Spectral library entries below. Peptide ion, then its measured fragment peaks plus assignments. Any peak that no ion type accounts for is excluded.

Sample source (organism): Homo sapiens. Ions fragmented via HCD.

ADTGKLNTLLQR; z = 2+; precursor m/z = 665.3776
101.07 ... 10 (immonium Q)
158.09 ... 8 (y(1)-17)
159.08 ... 16 (a(2))
175.12 ... 48 (y(1))
186.12 ... 43 (int. GK)
187.07 ... 22 (b(2))
228.13 ... 10 (int. LN)
242.15 ... 9 (int. LQ)
286.15 ... 12 (y(2)-17)
287.17 ... 16 (int. TGK)
303.18 ... 14 (y(2))
327.13 ... 9 (b(4)-18)
416.26 ... 18 (y(3))
473.24 ... 8 (b(5))
493.31 ... 14 (y(8)^2)
521.82 ... 13 (y(9)^2)
529.35 ... 18 (y(4))
568.31 ... 11 (b(6)-18)
572.35 ... 25 (y(10)^2)
586.32 ... 9 (b(6))
630.39 ... 25 (y(5))
656.37 ... 10 (prec-18^2)
727.41 ... 10 (y(6)-17)
744.44 ... 92 (y(6))
857.52 ... 100 (y(7))
985.61 ... 8 (y(8))
1042.64 ... 18 (y(9))
How sure: high, 99%

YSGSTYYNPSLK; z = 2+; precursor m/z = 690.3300
129.10 ... 5 (y(1)-18)
136.08 ... 100 (immonium Y)
145.06 ... 4 (int. SG)
147.11 ... 8 (y(1))
171.08 ... 6 (int. ST-18)
173.13 ... 6 (int. SL-28)
189.09 ... 12 (int. ST)
201.12 ... 8 (int. SL)
223.11 ... 41 (a(2))
233.09 ... 7 (b(2)-18)
251.10 ... 21 (b(2))
260.20 ... 4 (y(2))
290.11 ... 12 (b(3)-18)
444.28 ... 35 (y(4))
478.19 ... 3 (b(5)-18)
558.33 ... 13 (y(5))
721.39 ... 23 (y(6))
884.45 ... 22 (y(7))
985.50 ... 18 (y(8))
1072.53 ... 6 (y(9))
1129.55 ... 23 (y(10))
1216.59 ... 16 (y(11))
How sure: high, 99%